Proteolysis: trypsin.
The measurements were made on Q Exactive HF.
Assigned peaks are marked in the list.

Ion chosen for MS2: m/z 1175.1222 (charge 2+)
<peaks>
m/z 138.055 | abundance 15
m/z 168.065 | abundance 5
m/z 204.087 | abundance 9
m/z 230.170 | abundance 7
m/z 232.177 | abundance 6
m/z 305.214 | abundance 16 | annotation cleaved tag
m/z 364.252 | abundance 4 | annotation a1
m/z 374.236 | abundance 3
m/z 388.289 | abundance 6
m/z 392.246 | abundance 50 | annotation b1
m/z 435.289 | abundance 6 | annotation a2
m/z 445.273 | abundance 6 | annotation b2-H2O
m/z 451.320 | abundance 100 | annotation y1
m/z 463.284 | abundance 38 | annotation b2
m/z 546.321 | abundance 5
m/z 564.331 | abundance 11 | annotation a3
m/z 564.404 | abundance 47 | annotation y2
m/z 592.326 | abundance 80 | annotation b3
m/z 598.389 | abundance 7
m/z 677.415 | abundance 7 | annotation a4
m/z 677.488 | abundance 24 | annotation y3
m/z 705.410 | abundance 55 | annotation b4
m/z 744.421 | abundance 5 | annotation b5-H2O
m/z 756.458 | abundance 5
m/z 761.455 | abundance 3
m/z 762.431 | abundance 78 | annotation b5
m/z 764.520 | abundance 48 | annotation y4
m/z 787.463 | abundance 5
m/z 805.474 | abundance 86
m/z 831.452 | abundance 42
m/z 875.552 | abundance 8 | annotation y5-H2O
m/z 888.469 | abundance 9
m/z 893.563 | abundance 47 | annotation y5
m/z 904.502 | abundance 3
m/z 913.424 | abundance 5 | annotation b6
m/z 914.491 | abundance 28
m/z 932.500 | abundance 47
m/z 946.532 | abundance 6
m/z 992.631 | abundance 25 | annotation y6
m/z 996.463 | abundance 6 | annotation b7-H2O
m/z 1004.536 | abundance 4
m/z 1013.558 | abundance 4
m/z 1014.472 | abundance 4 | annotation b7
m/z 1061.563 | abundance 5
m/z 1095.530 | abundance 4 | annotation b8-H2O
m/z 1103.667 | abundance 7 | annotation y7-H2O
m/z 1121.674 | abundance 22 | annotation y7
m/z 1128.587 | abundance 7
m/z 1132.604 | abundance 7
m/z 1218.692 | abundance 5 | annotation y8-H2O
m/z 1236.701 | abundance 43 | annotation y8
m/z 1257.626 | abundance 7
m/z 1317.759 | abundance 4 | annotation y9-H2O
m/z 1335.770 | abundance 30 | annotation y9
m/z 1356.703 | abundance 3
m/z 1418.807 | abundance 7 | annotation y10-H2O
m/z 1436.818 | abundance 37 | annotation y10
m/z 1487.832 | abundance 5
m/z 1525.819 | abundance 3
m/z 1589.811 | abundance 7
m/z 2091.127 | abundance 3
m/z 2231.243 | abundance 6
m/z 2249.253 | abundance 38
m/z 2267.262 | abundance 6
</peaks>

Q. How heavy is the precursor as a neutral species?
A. 2348.230 Da, obtained as 2 × (m/z − 1.00728).

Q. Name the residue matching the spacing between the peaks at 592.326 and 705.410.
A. The gap is 113.084, which matches leucine or isoleucine (L/I), residue mass 113.084.

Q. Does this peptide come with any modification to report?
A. Yes: a TMTpro tag on the N-terminus, trioxidation on C6 and a TMTpro tag on K16.

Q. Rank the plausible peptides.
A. {"(tmtpro)-SAELGC(triox)TVDEVESLIK(tmtpro)": 0.90}

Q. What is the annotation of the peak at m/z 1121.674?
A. The annotation at m/z 1121.674 is y7, which stands for the last 7 residues (EVESLIK), charge 1+.

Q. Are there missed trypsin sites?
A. None present.

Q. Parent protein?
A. Spectrin beta chain, non-erythrocytic 2 (Sptbn2, Q9QWN8), residues 2038 to 2053.